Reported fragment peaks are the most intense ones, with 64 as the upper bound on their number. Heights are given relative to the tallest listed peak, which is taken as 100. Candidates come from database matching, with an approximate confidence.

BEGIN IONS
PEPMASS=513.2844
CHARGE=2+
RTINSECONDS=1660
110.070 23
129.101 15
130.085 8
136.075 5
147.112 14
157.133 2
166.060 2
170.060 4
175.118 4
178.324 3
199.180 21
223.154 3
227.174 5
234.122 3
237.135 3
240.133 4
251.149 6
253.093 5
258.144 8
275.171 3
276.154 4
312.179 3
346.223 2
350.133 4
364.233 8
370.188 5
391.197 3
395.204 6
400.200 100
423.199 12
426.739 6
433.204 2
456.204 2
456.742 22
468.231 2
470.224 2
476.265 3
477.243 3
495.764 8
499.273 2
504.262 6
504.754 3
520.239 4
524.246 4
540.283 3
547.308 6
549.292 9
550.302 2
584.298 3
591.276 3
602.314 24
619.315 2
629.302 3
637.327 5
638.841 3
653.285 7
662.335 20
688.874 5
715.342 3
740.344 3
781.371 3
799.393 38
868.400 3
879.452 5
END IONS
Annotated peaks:
m/z 147.112: y1
m/z 276.154: y2
m/z 476.265: y4
m/z 547.308: y5
m/z 662.335: y6
m/z 799.393: y7
m/z 400.200: y7(2+)
m/z 456.742: y8(2+)
m/z 227.174: b2
m/z 364.233: b3
m/z 240.133: b4(2+)
m/z 550.302: b5
m/z 637.327: b6
m/z 879.452: b8
m/z 129.101: y1-H2O
m/z 130.085: y1-NH3
m/z 258.144: y2-H2O
m/z 781.371: y7-H2O
m/z 391.197: y7-H2O(2+)
m/z 346.223: b3-H2O
m/z 619.315: b6-H2O
m/z 199.180: a2
m/z 223.154: internal-LH-CO
m/z 251.149: internal-LH
m/z 253.093: internal-HD
m/z 110.070: imm(H)
ID: LLHDASLEK
Posterior probability: 99%
Mods: none
Chemical formula: C45H76N12O15
Cleavages seen: 8 of 8
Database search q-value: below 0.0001
Protein: 3'-5' exonuclease domain-containing protein (FGENESH: predicted gene_2.234, A0A0K3C696)
Residues: 152-160
Taxon: Rhodotorula toruloides
Order not fixed by the main ion series: none

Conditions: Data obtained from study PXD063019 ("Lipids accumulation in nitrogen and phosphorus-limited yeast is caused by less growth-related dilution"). The study covers Yarrowia lipolytica and Rhodotorula toruloides. Sample conditions: strain: IFO0880; material: cells; method: label-free data-dependent acquisition, Orbitrap Fusion Lumos. Proteolysis was carried out with trypsin. Precursors were fragmented using HCD.